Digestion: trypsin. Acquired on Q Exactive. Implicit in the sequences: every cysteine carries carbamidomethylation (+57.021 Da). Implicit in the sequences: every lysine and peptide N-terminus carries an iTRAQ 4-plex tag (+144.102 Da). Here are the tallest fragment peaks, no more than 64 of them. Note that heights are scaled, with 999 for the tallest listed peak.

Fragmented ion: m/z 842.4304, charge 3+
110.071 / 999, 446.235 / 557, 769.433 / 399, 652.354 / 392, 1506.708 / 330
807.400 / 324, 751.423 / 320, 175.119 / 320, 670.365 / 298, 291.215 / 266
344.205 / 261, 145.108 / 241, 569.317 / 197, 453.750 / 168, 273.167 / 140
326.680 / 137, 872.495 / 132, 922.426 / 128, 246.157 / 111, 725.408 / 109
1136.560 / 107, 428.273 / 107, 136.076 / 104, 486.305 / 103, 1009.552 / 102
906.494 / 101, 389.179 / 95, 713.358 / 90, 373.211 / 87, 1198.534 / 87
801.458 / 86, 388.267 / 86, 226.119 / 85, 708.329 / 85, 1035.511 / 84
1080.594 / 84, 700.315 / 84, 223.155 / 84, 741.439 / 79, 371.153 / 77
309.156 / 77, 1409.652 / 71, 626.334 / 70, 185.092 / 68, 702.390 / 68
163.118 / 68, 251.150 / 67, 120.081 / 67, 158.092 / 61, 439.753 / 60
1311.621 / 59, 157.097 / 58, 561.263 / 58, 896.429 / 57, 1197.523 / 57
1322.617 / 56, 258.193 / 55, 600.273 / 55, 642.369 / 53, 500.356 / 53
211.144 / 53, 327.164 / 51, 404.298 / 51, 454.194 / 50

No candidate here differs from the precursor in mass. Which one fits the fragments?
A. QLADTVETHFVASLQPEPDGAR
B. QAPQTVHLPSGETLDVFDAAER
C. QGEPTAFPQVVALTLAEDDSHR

The answer is QAPQTVHLPSGETLDVFDAAER, option B. Tally of matched b and y ions: 3 for A, 18 for B and 3 for C.

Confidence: high, 99%
Peak annotations: H immonium 110.071; F immonium 120.081; tag ion 145.108; int PS-CO 157.097; y1-NH3+ 158.092; y1+ 175.119; int PS 185.092; int LP 211.144; int HL-CO 223.155; int PQ 226.119; int HL 251.150; b1+ 273.167; int PQT-H2O 309.156; int PQT 327.164; b2+ 344.205; y4+ 446.235; b7++ 453.750; y5+ 561.263; b4+ 569.317; a5+ 642.369; b5-H2O+ 652.354; b5+ 670.365; y6+ 708.329; a6+ 741.439; b6-H2O+ 751.423; b6+ 769.433; y7+ 807.400; b7+ 906.494; y8+ 922.426; y9+ 1035.511; y10+ 1136.560; y12+ 1322.617; y13+ 1409.652; y14+ 1506.708